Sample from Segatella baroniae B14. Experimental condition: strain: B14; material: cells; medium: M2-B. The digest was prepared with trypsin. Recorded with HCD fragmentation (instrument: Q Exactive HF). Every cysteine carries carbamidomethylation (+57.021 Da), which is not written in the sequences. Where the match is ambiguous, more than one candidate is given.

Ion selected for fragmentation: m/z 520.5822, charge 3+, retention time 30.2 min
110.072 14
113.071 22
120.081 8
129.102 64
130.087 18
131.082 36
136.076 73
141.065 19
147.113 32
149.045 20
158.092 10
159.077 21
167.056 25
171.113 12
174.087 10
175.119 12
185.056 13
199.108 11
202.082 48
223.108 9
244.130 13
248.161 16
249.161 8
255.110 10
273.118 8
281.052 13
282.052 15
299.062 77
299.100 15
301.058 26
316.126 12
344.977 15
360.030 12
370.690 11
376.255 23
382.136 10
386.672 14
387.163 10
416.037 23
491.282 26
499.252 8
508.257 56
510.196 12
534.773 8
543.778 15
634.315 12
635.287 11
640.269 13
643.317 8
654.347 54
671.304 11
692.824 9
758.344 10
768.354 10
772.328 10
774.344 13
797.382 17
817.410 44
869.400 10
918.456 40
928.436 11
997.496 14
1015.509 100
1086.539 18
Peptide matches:
1. GTNSNAPTYYDKTK [secure]
Molecular formula: C67H102N18O25
Calculated mass: 1558.7264 Da
Error: -1.0 ppm
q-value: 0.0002
Source protein: Putative lipoprotein (PBR_1847, D8DUU4)
Organism: Segatella baroniae
Measured neutral mass: 1558.725 Da
Order not fixed by the main ion series: G1-T2, S4-N5
Explained peaks: 1015.509 = y_8, 136.076 = imm Y, 129.102 = y_1-H2O, 508.257 = y_8++, 654.347 = y_5, 202.082 = int. NS, 817.410 = y_6, 918.456 = y_7, 131.082 = a_2, 147.113 = y_1, 491.282 = y_4, 376.255 = y_3, 159.077 = b_2, 141.065 = b_2-H2O, 130.087 = y_1-NH3, 1086.539 = y_9, 248.161 = y_2, 543.778 = y_9++, 997.496 = y_8-H2O, 244.130 = int. DK, 316.126 = int. NSN, 171.113 = int. PT-CO, 199.108 = int. PT, 255.110 = b_3-H2O, 174.087 = int. NS-CO, 387.163 = int. NSNA, 768.354 = int. PTYYDK, 692.824 = y_12-NH3++, 273.118 = b_3, 534.773 = y_9-H2O++, 499.252 = y_8-H2O++